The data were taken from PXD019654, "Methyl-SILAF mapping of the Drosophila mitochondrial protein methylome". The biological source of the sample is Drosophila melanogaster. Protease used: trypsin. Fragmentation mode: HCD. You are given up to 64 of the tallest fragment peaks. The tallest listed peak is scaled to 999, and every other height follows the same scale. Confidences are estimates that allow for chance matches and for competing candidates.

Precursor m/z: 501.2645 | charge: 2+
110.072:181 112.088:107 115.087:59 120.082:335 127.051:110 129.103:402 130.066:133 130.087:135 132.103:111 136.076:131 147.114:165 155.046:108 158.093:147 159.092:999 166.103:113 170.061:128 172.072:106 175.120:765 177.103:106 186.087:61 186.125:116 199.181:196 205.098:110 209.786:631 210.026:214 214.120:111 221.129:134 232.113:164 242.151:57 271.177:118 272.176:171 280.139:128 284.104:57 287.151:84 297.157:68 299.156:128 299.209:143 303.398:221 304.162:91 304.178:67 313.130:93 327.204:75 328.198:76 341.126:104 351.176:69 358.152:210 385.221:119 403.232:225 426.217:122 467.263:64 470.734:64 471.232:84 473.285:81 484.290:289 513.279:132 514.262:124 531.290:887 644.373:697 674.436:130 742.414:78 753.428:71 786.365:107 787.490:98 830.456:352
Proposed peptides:
1. GNWIQVER: 99%
Mods: none
Formula: C44H68N14O13
Matched intensity: 45%
Bonds covered: 6 of 7
Neutral mass: 1000.514 Da
Assigned peaks: 159.09 (imm W) | 531.29 (y4) | 175.12 (y1) | 644.37 (y5) | 830.46 (y6) | 403.23 (y3) | 358.15 (b3) | 158.09 (y1-NH3) | 513.28 (y4-H2O) | 514.26 (y4-NH3) | 385.22 (y3-H2O) | 155.05 (b2-NH3) | 112.09 (imm R-NH3) | 172.07 (b2) | 341.13 (b3-NH3) | 304.16 (y2) | 471.23 (b4) | 242.15 (int. IQ)